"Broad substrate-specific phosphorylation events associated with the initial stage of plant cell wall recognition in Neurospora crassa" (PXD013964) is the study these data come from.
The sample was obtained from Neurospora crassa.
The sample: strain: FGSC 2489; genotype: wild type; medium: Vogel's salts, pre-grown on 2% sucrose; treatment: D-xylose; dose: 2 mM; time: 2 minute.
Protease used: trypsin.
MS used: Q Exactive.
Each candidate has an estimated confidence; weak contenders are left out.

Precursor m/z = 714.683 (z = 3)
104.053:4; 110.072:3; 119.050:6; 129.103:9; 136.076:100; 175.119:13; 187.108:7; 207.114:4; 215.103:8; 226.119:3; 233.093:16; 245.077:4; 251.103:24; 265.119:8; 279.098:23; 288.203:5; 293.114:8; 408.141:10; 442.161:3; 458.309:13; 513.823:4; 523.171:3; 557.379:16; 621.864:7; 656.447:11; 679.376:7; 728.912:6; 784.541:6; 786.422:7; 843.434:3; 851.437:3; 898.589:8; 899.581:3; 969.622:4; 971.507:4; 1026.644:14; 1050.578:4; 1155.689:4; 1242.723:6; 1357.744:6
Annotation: 175.119 = y1; 288.203 = y2; 458.309 = y4; 557.379 = y5; 656.447 = y6; 784.541 = y7; 898.589 = y8; 969.622 = y9; 1026.644 = y10; 513.823 = y10++; 1155.689 = y11; 1242.723 = y12; 621.864 = y12++; 1357.744 = y13; 679.376 = y13++; 728.912 = y14++; 786.422 = y15++; 279.098 = b2; 442.161 = b3; 251.103 = a2; 187.108 = int DV-CO; 215.103 = int DV; 245.077 = int ED; 265.119 = int YE-CO; 293.114 = int YE; 408.141 = int DYE; 523.171 = int DYED; 136.076 = imm Y
Interpretation: YDYEDVDSEGANKVVGILR (secure)
Modifications: none | Elemental formula: C93H144N24O34 | Calculated mass: 2141.0277 Da | Share of listed intensity explained: 84% | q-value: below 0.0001 | Protein's organism: Neurospora crassa | Observed mass: 2141.027 Da | Residues the ladder does not order: Y1-D2, G16-I17